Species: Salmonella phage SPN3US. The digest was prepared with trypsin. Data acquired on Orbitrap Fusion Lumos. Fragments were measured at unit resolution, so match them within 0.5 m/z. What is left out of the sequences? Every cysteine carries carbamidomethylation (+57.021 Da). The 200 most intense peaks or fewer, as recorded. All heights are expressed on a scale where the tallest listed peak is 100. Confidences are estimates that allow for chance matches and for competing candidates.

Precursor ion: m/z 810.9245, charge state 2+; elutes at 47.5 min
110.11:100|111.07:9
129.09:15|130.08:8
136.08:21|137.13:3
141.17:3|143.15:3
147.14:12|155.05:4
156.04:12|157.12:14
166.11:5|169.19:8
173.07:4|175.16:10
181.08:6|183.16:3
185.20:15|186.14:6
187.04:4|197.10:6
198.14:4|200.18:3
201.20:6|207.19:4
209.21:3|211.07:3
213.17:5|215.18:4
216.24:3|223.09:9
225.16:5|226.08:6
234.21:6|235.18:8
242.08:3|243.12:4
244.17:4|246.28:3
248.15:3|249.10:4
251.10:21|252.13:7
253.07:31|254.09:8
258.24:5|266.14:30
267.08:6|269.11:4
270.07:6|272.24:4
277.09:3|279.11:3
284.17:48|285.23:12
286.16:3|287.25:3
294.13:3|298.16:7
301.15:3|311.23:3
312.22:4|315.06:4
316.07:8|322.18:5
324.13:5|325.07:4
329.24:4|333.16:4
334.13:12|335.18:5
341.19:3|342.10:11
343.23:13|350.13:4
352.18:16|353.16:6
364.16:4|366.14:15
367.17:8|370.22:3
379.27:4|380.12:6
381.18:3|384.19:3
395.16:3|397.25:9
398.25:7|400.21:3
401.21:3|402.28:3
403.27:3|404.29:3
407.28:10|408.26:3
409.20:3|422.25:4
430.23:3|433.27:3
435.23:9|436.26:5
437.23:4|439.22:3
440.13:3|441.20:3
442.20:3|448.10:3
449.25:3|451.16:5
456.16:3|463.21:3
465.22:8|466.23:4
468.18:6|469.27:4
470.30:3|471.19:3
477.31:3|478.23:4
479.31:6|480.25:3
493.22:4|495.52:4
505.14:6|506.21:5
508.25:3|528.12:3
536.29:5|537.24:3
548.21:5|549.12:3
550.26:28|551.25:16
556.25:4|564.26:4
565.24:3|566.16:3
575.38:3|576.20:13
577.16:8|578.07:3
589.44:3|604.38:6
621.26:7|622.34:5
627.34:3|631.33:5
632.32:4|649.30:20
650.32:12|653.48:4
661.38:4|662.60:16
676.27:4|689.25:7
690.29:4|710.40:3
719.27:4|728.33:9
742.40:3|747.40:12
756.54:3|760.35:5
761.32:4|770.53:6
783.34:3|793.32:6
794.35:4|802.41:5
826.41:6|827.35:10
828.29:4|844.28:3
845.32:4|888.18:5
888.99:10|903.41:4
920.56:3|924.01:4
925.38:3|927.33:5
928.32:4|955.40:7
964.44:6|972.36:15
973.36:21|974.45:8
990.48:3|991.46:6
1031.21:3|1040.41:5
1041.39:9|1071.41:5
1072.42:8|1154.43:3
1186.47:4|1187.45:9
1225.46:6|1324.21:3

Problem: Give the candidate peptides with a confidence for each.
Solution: ALIHDVPDEYAIHK [confident, 99%]

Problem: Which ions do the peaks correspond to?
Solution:
  110.11 immonium H
  284.17 y2
  266.14 y2-18
  550.26 b5
  136.08 immonium Y
  649.30 b6
  662.60 y11(2+)
  129.09 y1-18
  972.36 y8 or b9-18
  185.20 b2
  157.12 a2
  147.14 y1
  407.28 a4
  397.25 y3
  728.33 b7-18
  435.23 b4
  298.16 b3
  468.18 y4
  760.35 y6
  379.27 y3-18
  990.48 b9
  742.40 y6-18

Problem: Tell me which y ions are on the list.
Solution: y1, y2, y3, y4, y6 and y11.